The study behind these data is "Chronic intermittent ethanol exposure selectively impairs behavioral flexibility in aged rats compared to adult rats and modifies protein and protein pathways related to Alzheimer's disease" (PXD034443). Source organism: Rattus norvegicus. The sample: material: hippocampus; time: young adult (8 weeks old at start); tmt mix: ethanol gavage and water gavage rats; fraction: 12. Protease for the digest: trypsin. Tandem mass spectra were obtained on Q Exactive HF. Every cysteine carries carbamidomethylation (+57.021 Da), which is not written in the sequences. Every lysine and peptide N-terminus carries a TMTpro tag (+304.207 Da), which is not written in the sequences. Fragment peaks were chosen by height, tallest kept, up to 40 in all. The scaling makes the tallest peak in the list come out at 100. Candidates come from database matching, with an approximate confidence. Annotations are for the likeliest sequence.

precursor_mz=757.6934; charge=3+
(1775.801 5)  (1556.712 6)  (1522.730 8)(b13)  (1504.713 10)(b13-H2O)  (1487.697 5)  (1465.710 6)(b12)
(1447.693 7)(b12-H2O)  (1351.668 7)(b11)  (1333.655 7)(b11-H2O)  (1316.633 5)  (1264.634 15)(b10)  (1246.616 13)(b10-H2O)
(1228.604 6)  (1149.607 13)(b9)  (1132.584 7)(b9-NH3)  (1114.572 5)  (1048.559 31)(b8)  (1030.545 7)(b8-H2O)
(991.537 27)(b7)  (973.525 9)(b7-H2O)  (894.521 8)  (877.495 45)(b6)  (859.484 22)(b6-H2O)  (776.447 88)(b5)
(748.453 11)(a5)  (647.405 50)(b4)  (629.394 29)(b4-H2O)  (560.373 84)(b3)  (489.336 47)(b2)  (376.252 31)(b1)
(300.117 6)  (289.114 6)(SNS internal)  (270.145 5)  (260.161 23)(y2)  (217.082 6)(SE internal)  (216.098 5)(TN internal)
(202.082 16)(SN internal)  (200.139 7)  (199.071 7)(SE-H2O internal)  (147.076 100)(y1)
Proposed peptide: ALASETNGTDSNGSNSSNIQ 0.99
Chemical formula: C83[13C]7H148N26[15N]2O40
Matched intensity: 93%
Bonds covered: 15 of 19
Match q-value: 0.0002
Protein: Protein phosphatase 3 catalytic subunit alpha (Ppp3ca, P63329)
Species: Rattus norvegicus
Neutral mass: 2270.058 Da
Residues the ladder does not order: S14-N18